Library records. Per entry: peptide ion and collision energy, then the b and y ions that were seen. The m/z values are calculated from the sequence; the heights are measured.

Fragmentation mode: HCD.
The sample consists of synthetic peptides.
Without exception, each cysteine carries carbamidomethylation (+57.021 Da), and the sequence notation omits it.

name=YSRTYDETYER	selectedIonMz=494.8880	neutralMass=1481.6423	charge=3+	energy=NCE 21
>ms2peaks
467.2249  999 "y3+"
568.2725  879 "y4+"
660.2968  739 "y10++"
393.6745  559 "b6++"
458.1958  420 "b7++"
508.7196  320 "b8++"
284.6399  290 "y4++"
915.3843  280 "b7+"
304.1616  270 "y2+"
697.3151  270 "y5+"
786.3417  270 "b6+"
616.7808  220 "y9++"
671.3148  170 "b5+"
812.3421  160 "y6+"
234.1161  130 "y3++"
1016.4319  90 "b8+"
175.1190  80 "y1+"
336.1610  70 "b5++"
251.1026  60 "b2+"
406.6747  60 "y6++"
508.2514  60 "b4+"
349.1612  40 "y5++"
407.2037  30 "b3+"
488.2064  20 "y7++"
590.2513  20 "b9++"

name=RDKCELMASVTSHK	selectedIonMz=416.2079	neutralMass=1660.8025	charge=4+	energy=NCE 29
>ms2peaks
472.2514  999 "y4+"
401.6974  320 "b6++"
371.2037  290 "y3+"
284.1717  270 "y2+"
467.2177  230 "b7++"
571.3198  160 "y5+"
236.6293  150 "y4++"
502.7362  150 "b8++"
546.2523  120 "b9++"
658.3519  120 "y6+"
431.2093  80 "b11+++"
345.1554  70 "b5++"
729.3890  70 "y7+"
400.2303  60 "b3+"
689.3035  60 "b5+"
802.3876  60 "b6+"
147.1128  50 "y1+"
272.1353  50 "b2+"
364.5039  50 "b9+++"
286.1635  30 "y5++"
329.6796  30 "y6++"
464.2321  30 "y12+++"
280.6341  20 "b4++"
560.2609  20 "b4+"
186.1055  10 "y3++"
933.4281  10 "b7+"
1091.4972  10 "b9+"

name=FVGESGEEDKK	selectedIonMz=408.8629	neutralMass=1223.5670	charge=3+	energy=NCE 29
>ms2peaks
792.3734  999 "y7+"
489.7224  769 "y9++"
396.6903  470 "y7++"
275.2078  430 "y2+"
705.3414  390 "y6+"
539.2566  190 "y10++"
247.1441  180 "b2+"
519.2773  170 "y4+"
978.4374  160 "y9+"
147.1128  130 "y1+"
648.3199  110 "y5+"
390.2347  100 "y3+"
461.2116  70 "y8++"
353.1743  60 "y6++"
921.4160  50 "y8+"
138.1075  40 "y2++"
304.1656  20 "b3+"

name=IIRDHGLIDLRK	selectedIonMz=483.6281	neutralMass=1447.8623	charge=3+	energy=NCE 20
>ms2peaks
403.2376  999 "b7++"
517.2931  789 "b9++"
416.2980  519 "y3+"
644.4090  500 "y5+"
459.7796  460 "b8++"
531.3250  400 "y4+"
407.7609  330 "y7++"
476.2903  320 "y8++"
346.6956  310 "b6++"
611.8544  230 "y10++"
318.1848  220 "b5++"
498.3035  200 "b4+"
635.3624  180 "b5+"
668.3964  150 "y11++"
692.3839  70 "b6+"
814.5145  70 "y7+"
651.8857  60 "b11++"
805.4679  60 "b7+"
147.1128  50 "y1+"
757.4930  50 "y6+"
322.7081  40 "y5++"
379.2502  40 "y6++"

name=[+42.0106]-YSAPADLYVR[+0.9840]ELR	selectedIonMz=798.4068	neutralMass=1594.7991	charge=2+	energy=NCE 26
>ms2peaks
1232.6633  999 "y10+"
616.8353  839 "y10++"
293.1132  270 "b2+"
836.4625  180 "y6+"
1064.5735  170 "y8+"
673.3992  150 "y5+"
574.3307  80 "y4+"
652.3539  80 "y11++"
364.1503  60 "b3+"
175.1190  50 "y1+"
949.5466  50 "y7+"
1135.6106  50 "y9+"
417.2456  40 "y3+"

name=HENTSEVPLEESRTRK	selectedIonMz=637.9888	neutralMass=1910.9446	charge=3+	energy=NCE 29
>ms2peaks
823.4288  999 "y14++"
887.9501  689 "y15++"
267.1088  460 "b2+"
766.4073  190 "y13++"
607.8462  120 "y10++"
715.8835  120 "y12++"
324.2010  80 "y5++"
797.3424  60 "b7+"
558.3120  40 "y9++"
672.3675  40 "y11++"
388.7223  30 "y6++"
698.2740  30 "b6+"
381.1517  20 "b3+"

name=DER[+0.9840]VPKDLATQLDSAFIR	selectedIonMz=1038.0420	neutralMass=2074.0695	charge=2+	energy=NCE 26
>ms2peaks
787.9305  999 "y14++"
1574.8536  649 "y14+"
402.1619  450 "b3+"
837.4647  450 "y15++"
501.2303  230 "b4+"
593.3406  230 "y5+"
980.5286  210 "y17++"
916.0073  160 "y16++"
1349.7059  110 "y12+"
1050.5579  100 "y9+"
1234.6790  100 "y11+"
245.0768  90 "b2+"
1121.5950  90 "y10+"
708.3675  60 "y6+"
841.4050  60 "b7+"
949.5101  60 "y8+"
175.1190  50 "y1+"
821.4516  40 "y7+"
506.3085  20 "y4+"
954.4891  20 "b8+"
1025.5262  20 "b9+"
1477.8009  20 "y13+"
1673.9221  20 "y15+"
288.2030  10 "y2+"
435.2714  10 "y3+"
739.4041  10 "y13++"

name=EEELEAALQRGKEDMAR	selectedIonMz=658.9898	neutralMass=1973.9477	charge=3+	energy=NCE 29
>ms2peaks
737.8752  999 "y13++"
673.3539  869 "y12++"
858.9385  609 "y15++"
794.4172  529 "y14++"
637.8353  350 "y11++"
602.3168  200 "y10++"
259.0925  110 "b2+"
388.1351  90 "b3+"
545.7747  90 "y9++"
377.1966  70 "y3+"
923.4598  60 "y16++"
481.7455  40 "y8++"
621.2661  30 "y5+"
806.3825  30 "y7+"
175.1190  10 "y1+"
501.2191  10 "b4+"

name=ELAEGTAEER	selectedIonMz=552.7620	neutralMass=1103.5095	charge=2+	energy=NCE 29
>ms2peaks
662.3104  999 "y6+"
862.3901  889 "y8+"
791.3530  420 "y7+"
243.1339  280 "b2+"
504.2412  230 "y4+"
605.2889  120 "y5+"
304.1616  110 "y2+"
175.1190  60 "y1+"
433.2041  60 "y3+"
314.1711  50 "b3+"
443.2137  50 "b4+"

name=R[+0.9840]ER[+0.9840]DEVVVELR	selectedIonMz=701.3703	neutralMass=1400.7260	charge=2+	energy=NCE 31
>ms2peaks
958.5204  999 "y8+"
615.3824  979 "y5+"
516.3140  579 "y4+"
714.4509  529 "y6+"
417.2456  420 "y3+"
843.4935  370 "y7+"
288.2030  280 "y2+"
175.1190  150 "y1+"
287.1350  100 "b2+"
1115.6055  80 "y9+"
1227.6216  50 "b10+"
444.2201  30 "b3+"
558.3064  30 "y9++"
1244.6481  20 "y10+"
622.8277  10 "y10++"

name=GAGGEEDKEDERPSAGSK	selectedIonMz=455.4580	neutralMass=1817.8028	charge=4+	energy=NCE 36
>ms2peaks
416.2196  999 "y8++"
129.0659  559 "b2+"
147.1128  290 "y1+"
564.2553  240 "y16+++"
602.3018  220 "y11++"
546.2882  210 "y6+"
659.8153  200 "y12++"
538.2543  190 "y10++"
234.1448  140 "y2+"
351.6983  120 "y7++"
724.3366  120 "y13++"
1075.5015  110 "y10+"
291.1663  100 "y3+"
545.2482  100 "y15+++"
831.4319  100 "y8+"
946.4589  100 "y9+"
473.7331  90 "y9++"
729.3106  60 "b14++"
362.2034  50 "y4+"
558.2397  50 "b17+++"
702.3893  50 "y7+"
186.0873  40 "b3+"
273.6477  30 "y6++"
449.2354  30 "y5+"
526.2410  30 "y14+++"
440.2126  20 "y12+++"
744.3159  20 "b8+"
788.8579  20 "y14++"

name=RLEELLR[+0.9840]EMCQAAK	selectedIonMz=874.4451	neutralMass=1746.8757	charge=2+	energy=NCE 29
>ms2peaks
754.4457  999 "b6+"
218.1499  809 "y2+"
837.3593  649 "y7+"
147.1128  639 "y1+"
289.1870  579 "y3+"
1040.5735  470 "b8+"
1171.6140  460 "b9+"
708.3168  440 "y6+"
577.2762  400 "y5+"
911.5309  370 "b7+"
641.3617  340 "b5+"
765.8738  340 "b12++"
1601.7775  320 "b13+"
528.2776  300 "b4+"
399.2350  160 "b3+"
417.2456  150 "y4+"
730.3552  150 "b11++"
1331.6447  120 "b10+"
1530.7404  120 "b12+"
520.7904  100 "b8++"
586.3106  90 "b9++"

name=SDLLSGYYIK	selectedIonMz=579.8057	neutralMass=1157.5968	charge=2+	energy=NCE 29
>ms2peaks
730.3770  999 "y6+"
843.4611  569 "y7+"
316.1503  490 "b3+"
203.0663  210 "b2+"
643.3450  200 "y5+"
956.5452  190 "y8+"
260.1969  70 "y2+"
147.1128  60 "y1+"
423.2602  60 "y3+"
429.2344  40 "b4+"
586.3235  30 "y4+"
516.2664  20 "b5+"
1071.5721  20 "y9+"

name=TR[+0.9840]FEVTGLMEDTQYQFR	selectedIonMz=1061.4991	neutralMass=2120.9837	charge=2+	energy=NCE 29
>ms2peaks
1387.6311  999 "y11+"
1488.6787  999 "y12+"
1217.5255  949 "y9+"
259.1401  689 "b2+"
1086.4851  539 "y8+"
842.4155  440 "y6+"
957.4424  340 "y7+"
535.2511  330 "b4+"
1330.6096  300 "y10+"
406.2085  280 "b3+"
613.3093  260 "y4+"
1587.7472  260 "y13+"
322.1874  200 "y2+"
450.2459  190 "y3+"
1863.8582  170 "y15+"
175.1190  150 "y1+"
1716.7898  70 "y14+"
741.3679  60 "y5+"